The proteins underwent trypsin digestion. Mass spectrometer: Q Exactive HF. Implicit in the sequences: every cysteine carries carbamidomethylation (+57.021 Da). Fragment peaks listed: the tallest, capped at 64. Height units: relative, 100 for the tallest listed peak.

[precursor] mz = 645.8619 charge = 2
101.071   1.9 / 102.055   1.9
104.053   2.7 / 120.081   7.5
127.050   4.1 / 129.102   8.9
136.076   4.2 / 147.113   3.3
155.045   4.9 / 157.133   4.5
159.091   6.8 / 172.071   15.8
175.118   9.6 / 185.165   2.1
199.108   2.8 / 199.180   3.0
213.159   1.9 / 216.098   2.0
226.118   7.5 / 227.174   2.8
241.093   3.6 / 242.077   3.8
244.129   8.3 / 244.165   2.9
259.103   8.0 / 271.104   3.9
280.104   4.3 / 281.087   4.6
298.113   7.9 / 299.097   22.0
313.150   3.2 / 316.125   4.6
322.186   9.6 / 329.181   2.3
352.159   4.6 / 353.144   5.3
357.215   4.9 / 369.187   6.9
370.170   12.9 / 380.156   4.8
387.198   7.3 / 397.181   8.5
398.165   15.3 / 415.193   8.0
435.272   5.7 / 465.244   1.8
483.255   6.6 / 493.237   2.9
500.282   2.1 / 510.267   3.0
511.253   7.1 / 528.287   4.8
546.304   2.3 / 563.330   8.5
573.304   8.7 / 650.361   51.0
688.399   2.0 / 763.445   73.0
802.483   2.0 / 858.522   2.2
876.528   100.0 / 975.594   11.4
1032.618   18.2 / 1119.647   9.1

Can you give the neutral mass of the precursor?
1289.709 Da, the result of (m/z minus 1.00728) times 2.

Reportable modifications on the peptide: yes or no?
Modifications to report: none.

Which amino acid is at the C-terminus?
R, that is, arginine.

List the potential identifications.
GNSGVILSQLFR
Est. probability: 99%

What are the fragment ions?
101.071,imm Q
120.081,imm F
155.045,b(2)-NH3
172.071,b(2)
175.118,y(1)
185.165,int. VI-CO
199.180,int. IL-CO
213.159,int. VI
216.098,int. SQ
226.118,int. SGV-H2O
227.174,int. IL
241.093,b(3)-H2O
242.077,b(3)-NH3
244.129,int. SGV
259.103,b(3)
298.113,b(4)-H2O
299.097,b(4)-NH3
316.125,b(4)
322.186,y(2)
329.181,int. LSQ
357.215,int. SGVI
387.198,a(5)
397.181,b(5)-H2O
398.165,b(5)-NH3
415.193,b(5)
435.272,y(3)
510.267,b(6)-H2O
511.253,b(6)-NH3
546.304,y(4)-NH3
563.330,y(4)
650.361,y(5)
763.445,y(6)
858.522,y(7)-H2O
876.528,y(7)
975.594,y(8)
1032.618,y(9)
1119.647,y(10)

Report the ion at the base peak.
m/z 876.528 corresponds to y(7), i.e. the last 7 residues (ILSQLFR), charge 1+.